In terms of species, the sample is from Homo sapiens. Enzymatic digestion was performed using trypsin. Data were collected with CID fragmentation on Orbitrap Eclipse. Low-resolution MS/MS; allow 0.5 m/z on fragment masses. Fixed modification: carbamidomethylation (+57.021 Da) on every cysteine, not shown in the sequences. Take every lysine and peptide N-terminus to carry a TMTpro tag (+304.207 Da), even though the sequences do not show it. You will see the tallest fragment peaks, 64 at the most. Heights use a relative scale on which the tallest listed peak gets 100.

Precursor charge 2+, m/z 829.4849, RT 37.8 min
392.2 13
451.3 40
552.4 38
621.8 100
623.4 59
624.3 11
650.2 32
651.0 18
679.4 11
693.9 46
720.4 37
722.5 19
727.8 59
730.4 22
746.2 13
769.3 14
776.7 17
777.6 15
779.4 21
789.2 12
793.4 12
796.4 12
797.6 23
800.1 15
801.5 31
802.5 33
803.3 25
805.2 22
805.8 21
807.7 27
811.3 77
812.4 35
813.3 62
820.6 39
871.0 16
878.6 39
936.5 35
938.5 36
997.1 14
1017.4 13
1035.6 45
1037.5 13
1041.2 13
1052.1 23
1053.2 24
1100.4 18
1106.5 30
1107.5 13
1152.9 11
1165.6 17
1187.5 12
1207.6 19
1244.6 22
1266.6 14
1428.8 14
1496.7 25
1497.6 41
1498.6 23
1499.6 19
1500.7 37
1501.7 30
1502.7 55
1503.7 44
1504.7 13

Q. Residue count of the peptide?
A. 10 residues in total.

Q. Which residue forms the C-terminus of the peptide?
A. K (lysine).

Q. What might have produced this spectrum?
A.
- STQVDTVATK, near certain

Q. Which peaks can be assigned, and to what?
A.
623.4: y3
1035.6: b7
451.3: y1
820.6: p-H2O++
552.4: y2
720.4: b4
938.5: y6
936.5: b6
1106.5: b8
1207.6: b9
722.5: y4
1165.6: y8
1266.6: y9
1037.5: y7
392.2: b1
1107.5: b8 isotope
624.3: y3 isotope

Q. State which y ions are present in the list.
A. y1, y2, y3, y4, y6, y7, y8 and y9.